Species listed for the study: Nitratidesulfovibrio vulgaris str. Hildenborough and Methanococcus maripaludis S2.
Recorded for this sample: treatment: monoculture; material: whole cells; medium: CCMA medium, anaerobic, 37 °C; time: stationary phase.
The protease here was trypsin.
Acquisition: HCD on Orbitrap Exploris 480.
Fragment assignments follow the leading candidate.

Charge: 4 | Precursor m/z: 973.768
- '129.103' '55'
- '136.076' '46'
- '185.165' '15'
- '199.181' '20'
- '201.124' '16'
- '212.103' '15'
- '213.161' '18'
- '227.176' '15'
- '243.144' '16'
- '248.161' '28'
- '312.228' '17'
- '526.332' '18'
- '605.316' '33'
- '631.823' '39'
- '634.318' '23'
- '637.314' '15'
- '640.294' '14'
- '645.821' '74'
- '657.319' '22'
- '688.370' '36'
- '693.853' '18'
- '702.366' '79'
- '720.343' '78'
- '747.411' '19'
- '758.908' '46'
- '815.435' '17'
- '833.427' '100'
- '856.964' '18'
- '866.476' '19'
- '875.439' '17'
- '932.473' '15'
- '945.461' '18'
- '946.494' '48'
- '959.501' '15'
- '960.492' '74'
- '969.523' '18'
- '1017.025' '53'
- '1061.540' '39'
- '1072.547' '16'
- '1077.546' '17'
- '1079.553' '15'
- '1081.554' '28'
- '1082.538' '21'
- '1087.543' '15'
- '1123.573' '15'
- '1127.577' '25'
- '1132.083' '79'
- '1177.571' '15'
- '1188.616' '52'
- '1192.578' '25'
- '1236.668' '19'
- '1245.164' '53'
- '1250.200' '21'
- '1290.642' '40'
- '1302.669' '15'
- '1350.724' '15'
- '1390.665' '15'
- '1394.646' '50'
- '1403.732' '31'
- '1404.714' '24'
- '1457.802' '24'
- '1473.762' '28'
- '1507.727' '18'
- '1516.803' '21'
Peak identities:
248.161 → y2 +TK
605.316 → y5 +EDI
720.343 → y6 +D
833.427 → y7 +L
946.494 → y8 +I
1061.540 → y9 +D
1192.578 → y10 +M
1394.646 → y12 +SD
1507.727 → y13 +I
875.439 → y15(2+) +NK
960.492 → y17(2+) +GI
1017.025 → y18(2+) +L
1081.554 → y19(2+) +E
1132.083 → y20(2+) +T
1188.616 → y21(2+) +I
1245.164 → y22(2+) +I
657.319 → b7
1127.577 → b11
1290.642 → b12 +Y
645.821 → b12(2+)
1403.732 → b13 +I
702.366 → b13(2+)
1516.803 → b14 +I
758.908 → b14(2+)
815.435 → b15(2+) +I
1350.724 → b25(2+)
1473.762 → b27(2+) +MD
129.103 → y1-H2O
1072.547 → y19-H2O(2+)
1123.573 → y20-NH3(2+)
640.294 → b7-NH3
866.476 → b9-H2O
637.314 → b12-NH3(2+)
693.853 → b13-NH3(2+)
856.964 → b16-H2O(2+)
199.181 → II-CO internal
201.124 → IS internal
227.176 → II internal
243.144 → NK internal
136.076 → imm. Y
Leading candidate: IADNSGVKVDQYIIITELGINKISDMDILDEDITK (confidence 99%)
Formula: C170H283N41O60S | Calculated mass: 3891.0075 Da | Intensity explained: 76% | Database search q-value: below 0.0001 | Organism: Methanococcus maripaludis | Neutral mass: 3891.043 Da